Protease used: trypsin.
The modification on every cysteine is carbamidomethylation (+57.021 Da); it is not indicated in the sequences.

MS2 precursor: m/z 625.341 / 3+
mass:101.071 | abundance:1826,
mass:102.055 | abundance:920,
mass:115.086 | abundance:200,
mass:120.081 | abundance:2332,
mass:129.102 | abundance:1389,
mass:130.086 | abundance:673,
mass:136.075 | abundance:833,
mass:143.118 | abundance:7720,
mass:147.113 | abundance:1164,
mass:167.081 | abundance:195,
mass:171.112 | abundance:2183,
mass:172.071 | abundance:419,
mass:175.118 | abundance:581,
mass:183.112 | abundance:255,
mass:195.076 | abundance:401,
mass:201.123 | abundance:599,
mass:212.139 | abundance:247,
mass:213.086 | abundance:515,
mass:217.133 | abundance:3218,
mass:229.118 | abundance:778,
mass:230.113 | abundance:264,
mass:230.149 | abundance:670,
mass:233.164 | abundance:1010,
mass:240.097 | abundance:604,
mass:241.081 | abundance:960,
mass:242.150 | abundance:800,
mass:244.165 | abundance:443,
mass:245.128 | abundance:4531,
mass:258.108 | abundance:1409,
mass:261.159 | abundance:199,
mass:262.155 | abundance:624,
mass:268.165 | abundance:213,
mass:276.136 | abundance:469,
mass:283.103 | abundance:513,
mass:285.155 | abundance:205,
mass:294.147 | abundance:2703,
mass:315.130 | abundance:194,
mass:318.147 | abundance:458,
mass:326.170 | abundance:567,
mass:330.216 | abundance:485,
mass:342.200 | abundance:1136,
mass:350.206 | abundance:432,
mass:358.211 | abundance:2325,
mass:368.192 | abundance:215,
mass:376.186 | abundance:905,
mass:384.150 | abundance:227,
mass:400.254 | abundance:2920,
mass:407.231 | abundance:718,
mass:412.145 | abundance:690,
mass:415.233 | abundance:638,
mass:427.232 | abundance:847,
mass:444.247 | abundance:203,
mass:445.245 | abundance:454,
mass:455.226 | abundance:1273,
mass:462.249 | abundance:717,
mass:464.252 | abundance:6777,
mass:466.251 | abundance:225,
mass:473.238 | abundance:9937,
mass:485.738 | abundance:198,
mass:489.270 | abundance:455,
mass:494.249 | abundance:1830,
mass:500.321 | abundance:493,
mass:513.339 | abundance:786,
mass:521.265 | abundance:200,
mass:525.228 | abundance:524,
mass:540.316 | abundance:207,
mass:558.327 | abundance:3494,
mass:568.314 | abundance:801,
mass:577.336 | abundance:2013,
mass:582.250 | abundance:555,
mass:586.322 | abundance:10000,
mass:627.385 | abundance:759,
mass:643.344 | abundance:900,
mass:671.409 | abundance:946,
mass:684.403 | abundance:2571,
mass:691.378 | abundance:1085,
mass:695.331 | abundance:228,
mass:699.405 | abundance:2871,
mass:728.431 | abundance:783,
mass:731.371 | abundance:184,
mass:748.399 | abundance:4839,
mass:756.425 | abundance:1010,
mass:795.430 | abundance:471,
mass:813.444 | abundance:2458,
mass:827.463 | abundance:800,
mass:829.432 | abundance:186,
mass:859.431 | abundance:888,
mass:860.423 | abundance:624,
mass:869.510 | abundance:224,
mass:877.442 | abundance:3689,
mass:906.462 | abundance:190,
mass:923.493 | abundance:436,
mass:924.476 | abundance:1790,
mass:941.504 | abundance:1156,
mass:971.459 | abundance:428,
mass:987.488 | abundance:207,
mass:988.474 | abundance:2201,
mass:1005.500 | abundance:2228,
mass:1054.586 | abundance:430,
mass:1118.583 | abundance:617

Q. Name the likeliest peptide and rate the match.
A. GLPFLDLIQEGNIGLM[Oxidation]K (99%)

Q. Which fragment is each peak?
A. 101.07 (imm(Q)), 102.06 (imm(E)), 120.08 (imm(F)), 129.10 (y1-H2O), 130.09 (y1-NH3), 143.12 (a2), 147.11 (y1), 171.11 (b2), 230.15 (y2-CH4SO), 268.17 (b3), 276.14 (y2-H2O), 285.16 (int. GNI), 294.15 (y2), 315.13 (int. QEG), 318.15 (int. GLM[Oxidation]), 342.20 (int. LDL), 358.21 (int. LPF), 376.19 (int. FLD), 400.25 (y4-CH4SO), 407.23 (y3), 415.23 (b4), 464.25 (y4), 473.24 (int. PFLD), 489.27 (int. FLDL), 494.25 (y9-H2O^2+), 513.34 (y5-CH4SO), 577.34 (y5), 586.32 (int. PFLDL), 643.34 (b6), 684.40 (y7-CH4SO), 691.38 (y6), 699.41 (int. PFLDLI), 728.43 (a7), 731.37 (y7-NH3), 748.40 (y7), 756.43 (b7), 813.44 (y8-CH4SO), 859.43 (y8-H2O), 860.42 (y8-NH3), 869.51 (b8), 877.44 (y8), 941.50 (y9-CH4SO), 987.49 (y9-H2O), 988.47 (y9-NH3), 1005.50 (y9), 1054.59 (y10-CH4SO), 1118.58 (y10)

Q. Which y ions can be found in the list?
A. y1, y2, y3, y4, y5, y6, y7, y8, y9 and y10.